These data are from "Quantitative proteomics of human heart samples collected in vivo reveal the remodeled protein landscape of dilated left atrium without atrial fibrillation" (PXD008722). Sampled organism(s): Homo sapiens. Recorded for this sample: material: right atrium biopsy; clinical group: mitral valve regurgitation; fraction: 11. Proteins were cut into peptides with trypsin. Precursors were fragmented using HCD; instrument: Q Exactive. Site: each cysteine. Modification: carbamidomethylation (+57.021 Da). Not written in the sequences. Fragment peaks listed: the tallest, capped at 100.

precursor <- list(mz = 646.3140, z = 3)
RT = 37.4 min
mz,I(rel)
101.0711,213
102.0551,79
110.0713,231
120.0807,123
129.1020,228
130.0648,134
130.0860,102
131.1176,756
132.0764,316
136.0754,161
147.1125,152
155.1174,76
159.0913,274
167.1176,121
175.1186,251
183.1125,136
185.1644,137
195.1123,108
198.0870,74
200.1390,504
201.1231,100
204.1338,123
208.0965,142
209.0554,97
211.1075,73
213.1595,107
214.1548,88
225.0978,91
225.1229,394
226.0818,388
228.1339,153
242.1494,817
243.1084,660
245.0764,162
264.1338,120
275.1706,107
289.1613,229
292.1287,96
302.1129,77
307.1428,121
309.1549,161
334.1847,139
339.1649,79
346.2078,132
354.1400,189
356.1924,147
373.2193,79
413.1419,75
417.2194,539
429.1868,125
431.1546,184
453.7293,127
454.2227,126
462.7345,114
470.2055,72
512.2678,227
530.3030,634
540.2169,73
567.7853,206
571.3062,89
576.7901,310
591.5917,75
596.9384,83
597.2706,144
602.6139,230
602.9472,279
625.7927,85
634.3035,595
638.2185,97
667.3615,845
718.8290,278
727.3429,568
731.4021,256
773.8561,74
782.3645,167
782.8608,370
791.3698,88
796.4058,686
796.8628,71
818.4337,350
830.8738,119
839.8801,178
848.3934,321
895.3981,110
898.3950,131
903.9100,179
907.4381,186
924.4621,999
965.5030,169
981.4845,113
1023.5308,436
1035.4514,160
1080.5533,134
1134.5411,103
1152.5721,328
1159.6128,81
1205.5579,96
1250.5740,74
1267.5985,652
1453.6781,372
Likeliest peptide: IQNQWDEVQEHLQNR, 99%
Monoisotopic mass: 1935.9187 Da
Precursor mass error: +0.7 ppm
Bonds covered: 13 of 14
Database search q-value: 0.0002
Protein match: Dystrophin (DMD, P11532)
Location: 2557-2571
Observed mass: 1935.920 Da
Stretches of unproven order: I1-Q2
Annotation: 101.07 [Q immonium], 102.06 [E immonium], 110.07 [H immonium], 159.09 [W immonium], 175.12 [y1], 200.14 [VQ-CO internal], 214.15 [a2], 225.12 [b2-NH3], 228.13 [VQ internal], 242.15 [b2], 243.11 [QN internal], 245.08 [DE internal], 289.16 [y2], 302.11 [WD internal], 334.18 [y5++], 339.16 [b3-NH3], 356.19 [b3], 413.14 [WDE-H2O internal], 417.22 [y3], 429.19 [NQW internal], 431.15 [WDE internal], 453.73 [y7-H2O++], 454.22 [y7-NH3++], 462.73 [y7++], 512.27 [y8++], 530.30 [y4], 567.79 [y9-H2O++], 576.79 [y9++], 625.79 [y10-NH3++], 634.30 [y10++], 667.36 [y5], 718.83 [y11-NH3++], 727.34 [y11++], 782.36 [y12-H2O++], 782.86 [y12-NH3++], 791.37 [y12++], 796.41 [y6], 839.88 [y13-NH3++], 848.39 [y13++], 903.91 [y14-NH3++], 907.44 [y7-NH3], 924.46 [y7], 1023.53 [y8], 1152.57 [y9], 1250.57 [y10-NH3], 1267.60 [y10], 1453.68 [y11]